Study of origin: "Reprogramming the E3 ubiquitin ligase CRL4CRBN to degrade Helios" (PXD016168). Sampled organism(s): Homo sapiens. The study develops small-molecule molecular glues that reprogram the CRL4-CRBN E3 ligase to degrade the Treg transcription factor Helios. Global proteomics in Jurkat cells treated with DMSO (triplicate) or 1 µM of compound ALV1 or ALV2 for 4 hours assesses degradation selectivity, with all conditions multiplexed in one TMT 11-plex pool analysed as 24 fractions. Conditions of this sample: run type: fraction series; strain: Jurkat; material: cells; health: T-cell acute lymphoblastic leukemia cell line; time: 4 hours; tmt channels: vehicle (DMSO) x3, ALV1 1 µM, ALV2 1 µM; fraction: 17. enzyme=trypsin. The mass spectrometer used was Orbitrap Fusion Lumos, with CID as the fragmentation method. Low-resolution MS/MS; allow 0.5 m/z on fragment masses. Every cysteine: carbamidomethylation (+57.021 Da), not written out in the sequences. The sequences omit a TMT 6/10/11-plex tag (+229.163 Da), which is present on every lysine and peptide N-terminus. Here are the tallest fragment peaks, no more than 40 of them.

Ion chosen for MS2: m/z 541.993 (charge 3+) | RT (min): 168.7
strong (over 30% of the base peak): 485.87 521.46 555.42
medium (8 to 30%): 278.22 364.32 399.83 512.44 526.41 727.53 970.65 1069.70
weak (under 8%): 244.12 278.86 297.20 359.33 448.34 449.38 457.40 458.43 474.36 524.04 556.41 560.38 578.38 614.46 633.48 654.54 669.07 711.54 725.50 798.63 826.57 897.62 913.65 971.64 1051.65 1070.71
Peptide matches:
  LEAALADGVPVALR [0.99]
Modifications: only the fixed ones
Cleavages seen: 7 of 13
Stretches of unproven order: L1-A4, P10-V11, A12-R14
Identified fragments:
  359.33 y3+ +ALR
  555.42 y5+ +PV
  278.22 y5++
  654.54 y6+ +V
  711.54 y7+ +G
  826.57 y8+ +D
  897.62 y9+ +A
  614.46 b4+
  727.53 b5+ +L
  364.32 b5++
  798.63 b6+ +A
  399.83 b6++
  913.65 b7+ +D
  457.40 b7++
  970.65 b8+ +G
  485.87 b8++
  1069.70 b9+ +V
  526.41 b9-H2O++ or b3-NH3+
  556.41 y5+ iso1
  971.64 b8+ iso1
  1070.71 b9+ iso1